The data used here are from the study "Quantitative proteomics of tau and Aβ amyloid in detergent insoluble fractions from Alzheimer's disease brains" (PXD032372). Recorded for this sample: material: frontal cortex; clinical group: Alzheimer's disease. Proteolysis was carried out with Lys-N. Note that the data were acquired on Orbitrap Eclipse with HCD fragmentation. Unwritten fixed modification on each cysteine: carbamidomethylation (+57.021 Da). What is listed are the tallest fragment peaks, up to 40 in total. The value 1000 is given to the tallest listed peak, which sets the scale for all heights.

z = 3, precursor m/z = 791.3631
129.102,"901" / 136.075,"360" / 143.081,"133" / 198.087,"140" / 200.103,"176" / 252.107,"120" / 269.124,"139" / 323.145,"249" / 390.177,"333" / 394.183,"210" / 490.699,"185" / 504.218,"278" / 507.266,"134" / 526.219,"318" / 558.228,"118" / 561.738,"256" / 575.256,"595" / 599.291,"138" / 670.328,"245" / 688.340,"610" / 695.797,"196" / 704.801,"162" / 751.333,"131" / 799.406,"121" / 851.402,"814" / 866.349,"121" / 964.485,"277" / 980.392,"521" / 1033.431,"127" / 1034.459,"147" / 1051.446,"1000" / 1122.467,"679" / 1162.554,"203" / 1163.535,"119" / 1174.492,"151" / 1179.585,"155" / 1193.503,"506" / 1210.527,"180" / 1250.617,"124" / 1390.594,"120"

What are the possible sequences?
KYEGSGEDGGAAAQSLYIANHAY
Match confidence: almost certain

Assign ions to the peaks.
immonium Y 136.075, AA internal 143.081, AQ internal 200.103, NH internal 252.107, ANH internal 323.145, y3 390.177, ANHA internal 394.183, b10 2+ 490.699, y4 504.218, b11 2+ 526.219, y5-NH3 558.228, b12 2+ 561.738, y5 575.256, y6 688.340, b15-H2O 2+ 695.797, b15 2+ 704.801, y7 851.402, b8 866.349, y8 964.485, b10 980.392, b12 1122.467, y10-NH3 1162.554, y10 1179.585, b13 1193.503, y11 1250.617, b15-H2O 1390.594